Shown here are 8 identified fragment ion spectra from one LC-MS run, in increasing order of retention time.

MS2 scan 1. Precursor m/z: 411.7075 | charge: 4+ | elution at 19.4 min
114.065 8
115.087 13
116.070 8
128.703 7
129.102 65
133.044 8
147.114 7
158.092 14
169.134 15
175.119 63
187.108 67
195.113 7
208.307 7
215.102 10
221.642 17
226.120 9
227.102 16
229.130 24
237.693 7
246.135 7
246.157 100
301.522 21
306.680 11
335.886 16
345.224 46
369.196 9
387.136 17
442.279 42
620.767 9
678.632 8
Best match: DVKTDKPEC(+57.02)EPVAR, probability 0.90
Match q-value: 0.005
Interpreted peaks: 133.044: C(cam) immonium | 158.092: y1-NH3 | 175.119: y1 | 187.108: a2 | 215.102: b2 | 221.642: y4 2+ | 227.102: internal PE | 229.130: y2-NH3 | 246.157: y2 | 345.224: y3 | 387.136: internal PEC(+57.02) | 442.279: y4

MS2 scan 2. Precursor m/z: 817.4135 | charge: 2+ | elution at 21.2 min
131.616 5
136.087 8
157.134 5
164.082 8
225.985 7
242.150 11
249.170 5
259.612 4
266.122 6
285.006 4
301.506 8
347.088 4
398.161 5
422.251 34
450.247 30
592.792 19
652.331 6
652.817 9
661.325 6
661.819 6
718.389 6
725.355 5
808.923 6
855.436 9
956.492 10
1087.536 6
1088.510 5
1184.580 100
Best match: ALGAHPMTHQGVTGTR, probability 0.99
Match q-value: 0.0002
Protein: 1,4-alpha-glucan branching enzyme GlgB (glgB, A0ABY6IL78)
Interpreted peaks: 157.134: a2 | 242.150: b3 | 422.251: a5 | 450.247: b5 | 592.792: y11 2+ | 652.817: y12-NH3 2+ | 661.325: y12 2+ | 718.389: y7 | 725.355: y14 2+ | 855.436: y8 | 956.492: y9 | 1087.536: y10 | 1184.580: y11

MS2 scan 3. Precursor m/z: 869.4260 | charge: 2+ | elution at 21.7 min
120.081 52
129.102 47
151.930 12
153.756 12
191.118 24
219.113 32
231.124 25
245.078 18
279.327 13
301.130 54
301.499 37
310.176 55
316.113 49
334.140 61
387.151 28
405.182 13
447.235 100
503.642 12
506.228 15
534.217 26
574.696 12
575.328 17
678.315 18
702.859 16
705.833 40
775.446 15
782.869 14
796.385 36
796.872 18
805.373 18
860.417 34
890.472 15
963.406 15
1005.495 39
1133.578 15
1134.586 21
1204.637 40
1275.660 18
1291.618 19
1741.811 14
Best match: FADEAAKDDSIKHYK, probability 0.99
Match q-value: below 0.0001
Interpreted peaks: 120.081: F immonium | 129.102: y1-H2O | 191.118: a2 | 219.113: b2 | 245.078: internal DE | 301.130: internal HY | 310.176: y2 | 316.113: internal ADE | 334.140: b3 | 387.151: internal ADEA | 447.235: y3 | 534.217: b5 | 575.328: y4 | 702.859: y12 2+ | 705.833: b13-H2O 2+ | 775.446: y6 | 860.417: precursor-H2O 2+ | 890.472: y7 | 963.406: b9 | 1005.495: y8 | 1204.637: y10 | 1275.660: y11 | 1291.618: b12

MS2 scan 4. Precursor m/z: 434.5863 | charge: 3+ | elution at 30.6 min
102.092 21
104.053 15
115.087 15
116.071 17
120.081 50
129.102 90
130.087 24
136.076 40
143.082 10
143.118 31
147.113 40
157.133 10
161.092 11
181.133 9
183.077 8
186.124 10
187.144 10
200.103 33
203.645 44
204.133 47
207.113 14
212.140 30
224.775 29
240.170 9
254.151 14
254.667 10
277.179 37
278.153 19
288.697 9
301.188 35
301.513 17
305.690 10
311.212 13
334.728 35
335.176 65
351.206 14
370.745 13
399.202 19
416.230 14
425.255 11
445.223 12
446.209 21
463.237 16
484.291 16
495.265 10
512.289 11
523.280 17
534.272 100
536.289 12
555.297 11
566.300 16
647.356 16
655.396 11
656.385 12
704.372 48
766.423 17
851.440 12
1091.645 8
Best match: KKPPFGIAQMGK, probability 0.99
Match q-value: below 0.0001
Protein: Glycine--tRNA ligase (glyQS, A0ABY6I847)
Interpreted peaks: 104.053: M immonium | 120.081: F immonium | 129.102: b2 2+ | 130.087: y1-NH3 | 147.113: y1 | 186.124: y2-H2O | 200.103: internal AQ | 204.133: y2 | 240.170: b2-NH3 | 335.176: y3 | 399.202: internal PPFG | 445.223: y4-H2O | 446.209: y4-NH3 | 463.237: y4 | 484.291: b9 2+ | 512.289: internal PPFGI | 523.280: y10 2+ | 534.272: y5 | 647.356: y6 | 655.396: b6 | 704.372: y7 | 851.440: y8

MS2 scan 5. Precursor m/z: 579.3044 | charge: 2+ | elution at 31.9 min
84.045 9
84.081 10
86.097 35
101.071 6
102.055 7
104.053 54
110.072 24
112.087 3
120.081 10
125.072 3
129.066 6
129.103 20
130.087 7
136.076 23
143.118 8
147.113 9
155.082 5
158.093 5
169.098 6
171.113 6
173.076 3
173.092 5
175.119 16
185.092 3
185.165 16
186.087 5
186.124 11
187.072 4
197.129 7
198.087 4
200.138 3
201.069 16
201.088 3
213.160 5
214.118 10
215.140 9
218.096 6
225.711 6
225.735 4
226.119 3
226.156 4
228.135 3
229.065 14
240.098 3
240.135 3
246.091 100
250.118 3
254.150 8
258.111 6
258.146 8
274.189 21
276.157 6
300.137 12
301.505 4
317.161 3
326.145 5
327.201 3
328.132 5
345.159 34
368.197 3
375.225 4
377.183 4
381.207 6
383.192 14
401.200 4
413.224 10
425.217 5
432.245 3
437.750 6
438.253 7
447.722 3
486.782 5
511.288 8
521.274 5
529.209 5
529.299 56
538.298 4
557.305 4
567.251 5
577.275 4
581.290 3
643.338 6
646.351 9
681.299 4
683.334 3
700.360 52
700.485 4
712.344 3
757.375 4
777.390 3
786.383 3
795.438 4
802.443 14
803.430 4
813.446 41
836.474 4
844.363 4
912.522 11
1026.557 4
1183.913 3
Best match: MNVIGNPGVEK, probability 0.99
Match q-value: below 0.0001
Protein: Alkyl hydroperoxide reductase AhpD (ahpD, A0ABY6IEJ6)
Interpreted peaks: 84.045: E-H2O immonium | 84.081: K-NH3 immonium | 86.097: L/I immonium | 102.055: E immonium | 104.053: M immonium | 129.103: y1-H2O | 130.087: y1-NH3 | 143.118: internal IG-CO | 147.113: y1 | 155.082: internal PG | 171.113: internal IG | 185.165: internal VI-CO | 186.124: internal NV-CO | 213.160: internal VI | 214.118: internal NV | 218.096: a2 | 229.065: b2-NH3 | 246.091: b2 | 254.150: internal PGV | 258.146: y2-H2O | 276.157: y2 | 317.161: a3 | 326.145: internal GNPG | 327.201: internal NVI | 328.132: b3-NH3 | 345.159: b3 | 375.225: y3 | 383.192: internal PGVE | 432.245: y4 | 511.288: y5-H2O | 529.299: y5 | 643.338: y6 | 683.334: y7-NH3 | 700.360: y7 | 795.438: y8-H2O | 813.446: y8 | 912.522: y9 | 1026.557: y10

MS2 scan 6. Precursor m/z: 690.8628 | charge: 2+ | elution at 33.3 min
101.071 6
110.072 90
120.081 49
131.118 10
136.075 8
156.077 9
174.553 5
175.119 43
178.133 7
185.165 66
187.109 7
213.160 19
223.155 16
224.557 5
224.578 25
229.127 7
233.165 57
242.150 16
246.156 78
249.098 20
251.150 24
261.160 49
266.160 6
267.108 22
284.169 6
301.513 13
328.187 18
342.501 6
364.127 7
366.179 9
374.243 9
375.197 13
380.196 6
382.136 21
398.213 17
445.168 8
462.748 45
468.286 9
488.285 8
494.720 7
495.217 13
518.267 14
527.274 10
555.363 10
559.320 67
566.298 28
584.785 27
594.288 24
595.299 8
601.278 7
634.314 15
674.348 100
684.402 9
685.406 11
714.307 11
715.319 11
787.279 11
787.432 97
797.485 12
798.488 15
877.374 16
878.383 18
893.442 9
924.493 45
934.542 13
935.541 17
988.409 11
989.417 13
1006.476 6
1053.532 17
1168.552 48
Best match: IVDEHLDAIEAR, probability 0.99
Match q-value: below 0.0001
Protein: Putative cytochrome P450 (cyp7863, Q70AS3)
Interpreted peaks: 110.072: H immonium | 175.119: y1 | 185.165: a2 | 213.160: b2 | 223.155: internal HL-CO | 229.127: y2-NH3 | 246.156: y2 | 249.098: internal EH-H2O | 251.150: internal HL | 267.108: internal EH | 328.187: b3 | 364.127: internal DEH-H2O | 366.179: internal HLD | 375.197: y3 | 382.136: internal DEH | 462.748: y8 2+ | 488.285: y4 | 495.217: internal DEHL | 518.267: y9-H2O 2+ | 527.274: y9 2+ | 559.320: y5 | 584.785: y10 2+ | 594.288: b5 | 634.314: y11 2+ | 674.348: y6 | 787.432: y7 | 893.442: b8 | 924.493: y8 | 1053.532: y9 | 1168.552: y10

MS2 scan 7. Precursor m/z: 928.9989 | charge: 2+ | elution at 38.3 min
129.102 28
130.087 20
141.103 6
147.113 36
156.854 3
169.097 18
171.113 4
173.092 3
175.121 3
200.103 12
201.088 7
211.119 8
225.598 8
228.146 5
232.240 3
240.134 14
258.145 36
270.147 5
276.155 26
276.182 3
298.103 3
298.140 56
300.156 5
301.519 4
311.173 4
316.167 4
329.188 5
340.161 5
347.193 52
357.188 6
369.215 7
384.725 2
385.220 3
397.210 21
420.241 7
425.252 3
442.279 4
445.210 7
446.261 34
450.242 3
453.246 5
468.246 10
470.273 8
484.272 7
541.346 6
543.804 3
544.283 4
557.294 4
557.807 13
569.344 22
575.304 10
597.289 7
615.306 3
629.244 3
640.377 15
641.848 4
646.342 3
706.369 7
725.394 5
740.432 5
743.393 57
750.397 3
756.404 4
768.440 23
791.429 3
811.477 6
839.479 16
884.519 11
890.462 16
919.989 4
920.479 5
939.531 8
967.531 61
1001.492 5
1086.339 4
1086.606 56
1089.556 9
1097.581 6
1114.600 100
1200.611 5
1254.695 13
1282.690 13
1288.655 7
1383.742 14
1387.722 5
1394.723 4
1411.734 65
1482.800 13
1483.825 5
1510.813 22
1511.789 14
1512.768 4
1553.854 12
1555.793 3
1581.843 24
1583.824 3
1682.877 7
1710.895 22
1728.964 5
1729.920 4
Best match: AREIVAQAQFPAEVAEK, probability 0.99
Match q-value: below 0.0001
Protein: Succinate--CoA ligase [ADP-forming] subunit beta (sucC, A0ABY6IA98)
Interpreted peaks: 129.102: y1-H2O | 130.087: y1-NH3 | 141.103: internal PA-CO | 147.113: y1 | 169.097: internal PA | 171.113: internal VA | 173.092: internal AE-CO | 200.103: internal AQ | 201.088: internal AE | 211.119: b2-NH3 | 228.146: b2 | 258.145: y2-H2O | 276.155: y2 | 298.140: internal PAE | 300.156: internal AEV | 316.167: internal FPA | 340.161: b3-NH3 | 347.193: y3 | 357.188: b3 | 397.210: internal PAEV | 420.241: b8 2+ | 442.279: a4 | 445.210: internal FPAE | 446.261: y4 | 453.246: b4-NH3 | 468.246: internal PAEVA | 470.273: b4 | 484.272: b9 2+ | 541.346: a5 | 557.294: y5-H2O | 557.807: b10 2+ | 569.344: b5 | 575.304: y5 | 597.289: internal PAEVAE | 640.377: b6 | 641.848: b12 2+ | 646.342: y6 | 706.369: b13 2+ | 743.393: y7 | 768.440: b7 | 791.429: b15 2+ | 811.477: a8 | 839.479: b8 | 890.462: y8 | 919.989: precursor-H2O 2+ | 920.479: precursor-NH3 2+ | 939.531: a9 | 967.531: b9 | 1001.492: y9-NH3 | 1086.606: a10 | 1089.556: y10 | 1097.581: b10-NH3 | 1114.600: b10 | 1254.695: a12 | 1282.690: b12 | 1288.655: y12 | 1383.742: a13 | 1387.722: y13 | 1394.723: b13-NH3 | 1411.734: b13 | 1482.800: y14-H2O | 1510.813: b14 | 1553.854: a15 | 1581.843: b15 | 1710.895: b16

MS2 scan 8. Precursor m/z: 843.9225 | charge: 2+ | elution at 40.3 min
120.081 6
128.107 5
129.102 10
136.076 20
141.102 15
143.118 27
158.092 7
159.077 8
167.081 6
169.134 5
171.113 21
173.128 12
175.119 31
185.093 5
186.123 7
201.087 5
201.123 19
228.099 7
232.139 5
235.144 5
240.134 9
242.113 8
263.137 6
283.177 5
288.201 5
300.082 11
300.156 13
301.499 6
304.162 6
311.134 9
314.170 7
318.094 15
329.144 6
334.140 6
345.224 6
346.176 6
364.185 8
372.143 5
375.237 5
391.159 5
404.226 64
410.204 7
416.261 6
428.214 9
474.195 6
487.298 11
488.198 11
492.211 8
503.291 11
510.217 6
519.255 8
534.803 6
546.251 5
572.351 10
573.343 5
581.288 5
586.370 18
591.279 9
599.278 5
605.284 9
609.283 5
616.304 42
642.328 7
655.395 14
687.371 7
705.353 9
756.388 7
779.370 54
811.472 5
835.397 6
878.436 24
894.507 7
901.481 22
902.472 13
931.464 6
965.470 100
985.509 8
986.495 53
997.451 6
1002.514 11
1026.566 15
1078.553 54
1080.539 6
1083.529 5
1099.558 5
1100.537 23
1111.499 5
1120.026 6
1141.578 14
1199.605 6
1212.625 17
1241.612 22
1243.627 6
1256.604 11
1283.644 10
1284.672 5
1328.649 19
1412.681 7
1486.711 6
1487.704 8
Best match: VTGTSYISVYPDGTAR, probability 0.99
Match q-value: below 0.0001
Interpreted peaks: 136.076: Y immonium | 158.092: y1-NH3 | 159.077: internal TG | 173.128: a2 | 175.119: y1 | 201.123: b2 | 235.144: internal VY-CO | 240.134: b3-H2O | 263.137: internal VY | 346.176: internal SYI-H2O | 364.185: internal SYI | 404.226: y4 | 428.214: b5-H2O | 519.255: y5 | 591.279: b6-H2O | 599.278: y6-NH3 | 609.283: b6 | 616.304: y6 | 779.370: y7 | 835.397: precursor-NH3 2+ | 878.436: y8 | 965.470: y9 | 1078.553: y10 | 1241.612: y11 | 1328.649: y12 | 1412.681: y13-NH3 | 1486.711: y14 | 1487.704: y14 isotope

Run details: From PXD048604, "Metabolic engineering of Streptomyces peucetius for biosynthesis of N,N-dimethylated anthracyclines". Sample origin: Streptomyces peucetius subsp. caesius. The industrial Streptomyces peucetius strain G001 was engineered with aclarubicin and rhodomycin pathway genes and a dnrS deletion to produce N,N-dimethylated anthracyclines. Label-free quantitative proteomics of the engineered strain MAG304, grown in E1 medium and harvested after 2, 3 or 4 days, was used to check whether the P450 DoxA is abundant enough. Biomass lysed in SDS buffer, chloroform-methanol precipitation, RapiGest, DTT/iodoacetamide, trypsin digestion, StageTip C18 desalting; nanoLC (HSS T3 C18) on Q Exactive HF, positive DDA, MaxQuant LFQ. Proteolysis was carried out with trypsin. Instrument: Q Exactive HF (fragmentation by HCD).